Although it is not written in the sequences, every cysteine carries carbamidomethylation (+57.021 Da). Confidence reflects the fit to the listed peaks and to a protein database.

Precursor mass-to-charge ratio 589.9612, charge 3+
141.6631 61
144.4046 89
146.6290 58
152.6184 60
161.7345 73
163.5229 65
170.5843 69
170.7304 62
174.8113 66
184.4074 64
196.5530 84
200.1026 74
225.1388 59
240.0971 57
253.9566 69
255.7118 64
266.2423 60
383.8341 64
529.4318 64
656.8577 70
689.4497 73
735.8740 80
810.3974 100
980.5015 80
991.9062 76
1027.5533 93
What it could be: {"AQVTGHM(ox)GPDQLDAALK": 0.60}
Peaks accounted for:
| m/z | ion |
|---|---|
| 200.1026 | b2 |
| 1027.5533 | y10 |

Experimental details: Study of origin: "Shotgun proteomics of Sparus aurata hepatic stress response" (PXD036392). This one is from Sparus aurata. enzyme=trypsin. The instrument used was Q Exactive.